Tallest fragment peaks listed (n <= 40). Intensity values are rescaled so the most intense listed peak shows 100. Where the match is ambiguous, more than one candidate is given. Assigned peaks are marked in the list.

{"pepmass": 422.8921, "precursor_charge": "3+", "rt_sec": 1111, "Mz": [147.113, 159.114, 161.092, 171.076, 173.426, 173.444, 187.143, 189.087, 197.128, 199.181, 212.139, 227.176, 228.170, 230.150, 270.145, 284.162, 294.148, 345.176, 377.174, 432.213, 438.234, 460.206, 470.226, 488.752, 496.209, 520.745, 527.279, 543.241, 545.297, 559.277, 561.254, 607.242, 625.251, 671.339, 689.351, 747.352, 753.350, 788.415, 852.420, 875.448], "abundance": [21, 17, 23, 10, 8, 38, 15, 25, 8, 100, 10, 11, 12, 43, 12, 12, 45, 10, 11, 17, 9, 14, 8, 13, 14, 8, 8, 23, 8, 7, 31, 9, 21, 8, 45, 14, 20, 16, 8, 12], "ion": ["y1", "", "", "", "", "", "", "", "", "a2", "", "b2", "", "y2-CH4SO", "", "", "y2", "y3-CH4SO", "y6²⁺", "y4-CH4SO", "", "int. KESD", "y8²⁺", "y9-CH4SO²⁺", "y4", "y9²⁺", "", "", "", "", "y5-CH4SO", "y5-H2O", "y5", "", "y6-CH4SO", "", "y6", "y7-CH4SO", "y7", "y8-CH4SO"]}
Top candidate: LITSVKESDM[Oxidation]K - 99%
Theoretical neutral mass: 1265.6537 Da | Matched intensity: 64% | Cleavages seen: 8 of 10 | Protein match: Phosphoenolpyruvate-protein phosphotransferase (ptsI, Q183J1) | Residues: 535-545 | Neutral mass: 1265.654 Da

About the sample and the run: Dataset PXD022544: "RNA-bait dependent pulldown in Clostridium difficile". Sample: Clostridioides difficile 630. Sample conditions: strain: 630; material: cell lysate; extract: RNA-bait pull-down eluate (streptavidin beads). Digestion was done with trypsin. Instrument: Orbitrap Fusion (fragmentation by HCD).